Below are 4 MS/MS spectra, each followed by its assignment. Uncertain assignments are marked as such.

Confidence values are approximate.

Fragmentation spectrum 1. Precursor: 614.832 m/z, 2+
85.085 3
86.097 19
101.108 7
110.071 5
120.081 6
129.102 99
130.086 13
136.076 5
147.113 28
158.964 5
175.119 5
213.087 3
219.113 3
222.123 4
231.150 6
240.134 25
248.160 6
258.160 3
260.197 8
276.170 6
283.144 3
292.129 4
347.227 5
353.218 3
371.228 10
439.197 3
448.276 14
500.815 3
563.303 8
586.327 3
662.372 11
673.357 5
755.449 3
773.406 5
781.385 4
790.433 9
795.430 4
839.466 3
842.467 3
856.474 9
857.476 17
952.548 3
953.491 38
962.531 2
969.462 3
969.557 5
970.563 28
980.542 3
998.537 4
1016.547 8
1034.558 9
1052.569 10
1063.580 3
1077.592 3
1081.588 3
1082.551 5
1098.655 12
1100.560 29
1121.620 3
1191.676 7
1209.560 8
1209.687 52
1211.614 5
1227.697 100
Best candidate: KFYQVDTSLK
Est. probability: 99%
PTMs: none
Share of listed intensity explained: 45%
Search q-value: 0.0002
Measured neutral mass: 1227.649 Da
What each peak is:
85.085 3 unknown
86.097 19 L/I immonium
101.108 7 a1
110.071 5 unknown
120.081 6 F immonium
129.102 99 y1-H2O
130.086 13 y1-NH3
136.076 5 Y immonium
147.113 28 y1
158.964 5 unknown
175.119 5 unknown
213.087 3 unknown
219.113 3 unknown
222.123 4 unknown
231.150 6 unknown
240.134 25 unknown
248.160 6 unknown
258.160 3 b2-H2O
260.197 8 y2
276.170 6 b2
283.144 3 unknown
292.129 4 unknown
347.227 5 y3
353.218 3 unknown
371.228 10 unknown
439.197 3 int. FYQ
448.276 14 y4
500.815 3 unknown
563.303 8 y5
586.327 3 unknown
662.372 11 y6
673.357 5 unknown
755.449 3 unknown
773.406 5 y7-NH3
781.385 4 b6
790.433 9 y7
795.430 4 unknown
839.466 3 unknown
842.467 3 unknown
856.474 9 unknown
857.476 17 unknown
952.548 3 unknown
953.491 38 y8
962.531 2 unknown
969.462 3 b8
969.557 5 unknown
970.563 28 unknown
980.542 3 unknown
998.537 4 unknown
1016.547 8 unknown
1034.558 9 unknown
1052.569 10 unknown
1063.580 3 unknown
1077.592 3 unknown
1081.588 3 unknown
1082.551 5 b9
1098.655 12 unknown
1100.560 29 y9
1121.620 3 unknown
1191.676 7 unknown
1209.560 8 unknown
1209.687 52 unknown
1211.614 5 unknown
1227.697 100 unknown

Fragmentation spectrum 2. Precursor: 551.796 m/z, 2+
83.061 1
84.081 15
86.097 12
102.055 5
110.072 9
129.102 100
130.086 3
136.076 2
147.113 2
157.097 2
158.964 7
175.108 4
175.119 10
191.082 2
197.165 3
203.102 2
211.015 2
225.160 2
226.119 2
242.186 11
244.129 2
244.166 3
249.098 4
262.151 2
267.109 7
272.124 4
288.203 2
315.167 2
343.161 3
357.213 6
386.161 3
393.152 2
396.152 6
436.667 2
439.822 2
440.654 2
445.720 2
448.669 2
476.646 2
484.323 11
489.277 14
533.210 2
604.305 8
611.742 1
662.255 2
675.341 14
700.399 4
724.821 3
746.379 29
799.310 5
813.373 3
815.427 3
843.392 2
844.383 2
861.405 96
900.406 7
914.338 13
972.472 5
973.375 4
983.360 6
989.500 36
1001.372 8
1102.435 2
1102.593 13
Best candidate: LKDAADNISR
Est. probability: 99%
PTMs: none
Share of listed intensity explained: 50%
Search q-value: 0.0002
Measured neutral mass: 1101.577 Da
What each peak is:
83.061 1 unknown
84.081 15 K-NH3 immonium
86.097 12 L/I immonium
102.055 5 unknown
110.072 9 unknown
129.102 100 unknown
130.086 3 unknown
136.076 2 unknown
147.113 2 unknown
157.097 2 unknown
158.964 7 unknown
175.108 4 unknown
175.119 10 y1
191.082 2 unknown
197.165 3 unknown
203.102 2 unknown
211.015 2 unknown
225.160 2 b2-NH3
226.119 2 unknown
242.186 11 b2
244.129 2 int. KD
244.166 3 unknown
249.098 4 unknown
262.151 2 y2
267.109 7 unknown
272.124 4 unknown
288.203 2 unknown
315.167 2 int. KDA
343.161 3 int. DNI
357.213 6 b3
386.161 3 unknown
393.152 2 unknown
396.152 6 unknown
436.667 2 unknown
439.822 2 unknown
440.654 2 unknown
445.720 2 unknown
448.669 2 unknown
476.646 2 unknown
484.323 11 unknown
489.277 14 y4
533.210 2 unknown
604.305 8 y5
611.742 1 unknown
662.255 2 unknown
675.341 14 y6
700.399 4 unknown
724.821 3 unknown
746.379 29 y7
799.310 5 unknown
813.373 3 unknown
815.427 3 unknown
843.392 2 y8-H2O
844.383 2 y8-NH3
861.405 96 y8
900.406 7 unknown
914.338 13 unknown
972.472 5 y9-NH3
973.375 4 unknown
983.360 6 unknown
989.500 36 y9
1001.372 8 unknown
1102.435 2 unknown
1102.593 13 unknown

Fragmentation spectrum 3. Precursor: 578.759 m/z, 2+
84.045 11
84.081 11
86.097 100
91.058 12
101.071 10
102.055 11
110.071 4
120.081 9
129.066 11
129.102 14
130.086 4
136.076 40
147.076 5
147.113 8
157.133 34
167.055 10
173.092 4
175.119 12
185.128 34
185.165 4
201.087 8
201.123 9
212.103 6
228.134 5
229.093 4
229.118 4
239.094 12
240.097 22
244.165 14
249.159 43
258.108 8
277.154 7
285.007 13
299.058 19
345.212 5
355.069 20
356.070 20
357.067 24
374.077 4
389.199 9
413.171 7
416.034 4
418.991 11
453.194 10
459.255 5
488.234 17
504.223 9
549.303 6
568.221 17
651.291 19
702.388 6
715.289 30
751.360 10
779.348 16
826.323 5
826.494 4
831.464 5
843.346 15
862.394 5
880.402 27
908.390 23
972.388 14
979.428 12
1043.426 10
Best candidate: LAEQFDMM[Oxidation]R
Est. probability: 50%
Lower-ranked matches: LAEQFDM[Oxidation]MR - 45%
Measured neutral mass: 1155.503 Da
What each peak is for the first candidate:
84.045 11 E-H2O immonium
84.081 11 unknown
86.097 100 L/I immonium
91.058 12 unknown
101.071 10 Q immonium
102.055 11 E immonium
110.071 4 unknown
120.081 9 F immonium
129.066 11 unknown
129.102 14 unknown
130.086 4 unknown
136.076 40 unknown
147.076 5 unknown
147.113 8 unknown
157.133 34 a2
167.055 10 unknown
173.092 4 unknown
175.119 12 y1
185.128 34 b2
185.165 4 unknown
201.087 8 unknown
201.123 9 unknown
212.103 6 unknown
228.134 5 unknown
229.093 4 unknown
229.118 4 unknown
239.094 12 unknown
240.097 22 unknown
244.165 14 unknown
249.159 43 unknown
258.108 8 unknown
277.154 7 unknown
285.007 13 unknown
299.058 19 unknown
345.212 5 unknown
355.069 20 unknown
356.070 20 unknown
357.067 24 unknown
374.077 4 unknown
389.199 9 y3-CH4SO
413.171 7 y6-H2O^2
416.034 4 unknown
418.991 11 unknown
453.194 10 y3
459.255 5 unknown
488.234 17 unknown
504.223 9 y4-CH4SO
549.303 6 unknown
568.221 17 y4
651.291 19 y5-CH4SO
702.388 6 unknown
715.289 30 y5
751.360 10 unknown
779.348 16 y6-CH4SO
826.323 5 y6-NH3
826.494 4 unknown
831.464 5 unknown
843.346 15 y6
862.394 5 unknown
880.402 27 unknown
908.390 23 y7-CH4SO
972.388 14 y7
979.428 12 y8-CH4SO
1043.426 10 y8

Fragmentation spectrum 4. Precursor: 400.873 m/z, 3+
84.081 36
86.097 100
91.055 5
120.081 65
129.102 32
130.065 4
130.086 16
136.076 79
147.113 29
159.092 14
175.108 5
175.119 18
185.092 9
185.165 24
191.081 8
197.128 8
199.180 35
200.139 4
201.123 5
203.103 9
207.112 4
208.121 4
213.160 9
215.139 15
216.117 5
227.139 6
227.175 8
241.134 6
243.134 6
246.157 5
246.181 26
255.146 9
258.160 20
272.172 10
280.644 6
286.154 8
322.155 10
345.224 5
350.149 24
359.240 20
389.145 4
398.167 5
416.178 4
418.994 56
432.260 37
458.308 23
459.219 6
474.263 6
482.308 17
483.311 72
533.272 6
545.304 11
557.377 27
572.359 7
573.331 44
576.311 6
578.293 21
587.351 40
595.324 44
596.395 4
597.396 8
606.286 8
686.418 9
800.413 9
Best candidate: AKDGSFYWVK
Est. probability: 99%
PTMs: none
Share of listed intensity explained: 36%
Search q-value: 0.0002
Measured neutral mass: 1199.597 Da
What each peak is:
84.081 36 K-NH3 immonium
86.097 100 unknown
91.055 5 unknown
120.081 65 F immonium
129.102 32 y1-H2O
130.065 4 unknown
130.086 16 y1-NH3
136.076 79 Y immonium
147.113 29 y1
159.092 14 W immonium
175.108 5 unknown
175.119 18 unknown
185.092 9 unknown
185.165 24 unknown
191.081 8 unknown
197.128 8 unknown
199.180 35 unknown
200.139 4 b2
201.123 5 unknown
203.103 9 unknown
207.112 4 unknown
208.121 4 y3-NH3^2
213.160 9 unknown
215.139 15 unknown
216.117 5 unknown
227.139 6 unknown
227.175 8 unknown
241.134 6 unknown
243.134 6 unknown
246.157 5 unknown
246.181 26 y2
255.146 9 unknown
258.160 20 unknown
272.172 10 unknown
280.644 6 unknown
286.154 8 unknown
322.155 10 unknown
345.224 5 unknown
350.149 24 unknown
359.240 20 unknown
389.145 4 unknown
398.167 5 unknown
416.178 4 unknown
418.994 56 unknown
432.260 37 y3
458.308 23 unknown
459.219 6 b5
474.263 6 unknown
482.308 17 unknown
483.311 72 unknown
533.272 6 unknown
545.304 11 unknown
557.377 27 unknown
572.359 7 unknown
573.331 44 unknown
576.311 6 unknown
578.293 21 y4-NH3
587.351 40 unknown
595.324 44 y4
596.395 4 unknown
597.396 8 unknown
606.286 8 b6
686.418 9 unknown
800.413 9 unknown

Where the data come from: The sample material stems from Nitrososphaera viennensis EN76. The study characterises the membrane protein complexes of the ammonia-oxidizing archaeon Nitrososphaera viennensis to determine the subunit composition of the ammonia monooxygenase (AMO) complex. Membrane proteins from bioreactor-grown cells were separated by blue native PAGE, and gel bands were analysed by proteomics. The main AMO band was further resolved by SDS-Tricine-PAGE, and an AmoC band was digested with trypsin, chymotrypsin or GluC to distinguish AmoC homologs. The proteins were cleaved with trypsin. Source instrument: Q Exactive HF. The software merged each recognised isotope cluster into one peak at charge 1.